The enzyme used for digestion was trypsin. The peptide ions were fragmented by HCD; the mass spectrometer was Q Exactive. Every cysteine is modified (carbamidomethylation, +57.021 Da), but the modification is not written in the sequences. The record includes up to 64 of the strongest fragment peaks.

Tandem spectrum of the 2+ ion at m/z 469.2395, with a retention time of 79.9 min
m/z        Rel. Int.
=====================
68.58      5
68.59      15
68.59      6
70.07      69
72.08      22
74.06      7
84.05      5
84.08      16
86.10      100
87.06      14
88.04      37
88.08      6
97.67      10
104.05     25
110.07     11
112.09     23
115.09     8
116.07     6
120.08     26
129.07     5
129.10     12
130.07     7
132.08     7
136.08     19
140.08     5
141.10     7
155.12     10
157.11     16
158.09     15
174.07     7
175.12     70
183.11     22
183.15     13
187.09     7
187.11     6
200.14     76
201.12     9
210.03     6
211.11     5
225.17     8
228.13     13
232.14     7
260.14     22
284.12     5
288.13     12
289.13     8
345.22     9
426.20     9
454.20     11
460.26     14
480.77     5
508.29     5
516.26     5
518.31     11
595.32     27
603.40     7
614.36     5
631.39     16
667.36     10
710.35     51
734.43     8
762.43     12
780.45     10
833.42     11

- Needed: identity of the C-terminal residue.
  Arginine, written R.

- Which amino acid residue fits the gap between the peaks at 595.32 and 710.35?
  Peak-to-peak difference 115.03; matches aspartate (D), residue mass 115.03.

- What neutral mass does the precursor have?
  Applying (m/z − 1.00728) × 2 yields 936.464 Da.

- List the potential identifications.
  NLDSYLGR
P(correct): 0.99

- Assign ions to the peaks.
    175.12 y1+
  232.14 y2+
  345.22 y3+
  508.29 y4+
  595.32 y5+
  710.35 y6+
  228.13 b2+
  157.11 y1-H2O+
  158.09 y1-NH3+
  211.11 b2-NH3+
  87.06 a1+
  200.14 a2+
  86.10 Imm-L/I
  88.04 Imm-D
  112.09 Imm-R-NH3
  136.08 Imm-Y
Looks chimeric with: RITFLMR (2+), giving b4+ 518.31, b5+ 631.39, y5+ 667.36, b6+ 762.43, y6+ 780.45